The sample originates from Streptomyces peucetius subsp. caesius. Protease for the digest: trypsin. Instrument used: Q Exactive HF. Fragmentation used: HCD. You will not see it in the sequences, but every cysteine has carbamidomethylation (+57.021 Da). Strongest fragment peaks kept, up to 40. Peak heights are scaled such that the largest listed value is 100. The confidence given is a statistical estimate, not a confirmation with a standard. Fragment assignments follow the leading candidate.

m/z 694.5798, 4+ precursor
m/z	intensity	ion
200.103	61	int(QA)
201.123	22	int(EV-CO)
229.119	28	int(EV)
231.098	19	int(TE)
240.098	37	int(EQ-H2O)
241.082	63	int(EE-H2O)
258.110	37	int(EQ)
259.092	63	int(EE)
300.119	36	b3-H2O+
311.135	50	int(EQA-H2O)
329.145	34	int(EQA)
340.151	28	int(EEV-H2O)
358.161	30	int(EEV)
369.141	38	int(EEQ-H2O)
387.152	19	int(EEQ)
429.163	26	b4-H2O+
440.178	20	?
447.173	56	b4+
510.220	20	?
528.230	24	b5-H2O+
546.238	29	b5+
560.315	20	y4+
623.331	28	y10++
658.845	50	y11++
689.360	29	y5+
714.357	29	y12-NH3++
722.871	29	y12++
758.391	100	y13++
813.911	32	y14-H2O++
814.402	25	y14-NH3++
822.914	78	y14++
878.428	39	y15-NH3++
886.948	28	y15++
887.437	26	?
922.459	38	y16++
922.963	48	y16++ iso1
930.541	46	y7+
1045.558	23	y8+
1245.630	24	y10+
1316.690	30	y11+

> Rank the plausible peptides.
STEEVEEQAQEAQAAEDLKERQEK (prob. 99%)

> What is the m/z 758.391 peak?
m/z 758.391 is labelled y13++, which refers to the last 13 residues (AQAAEDLKERQEK), charge 2+.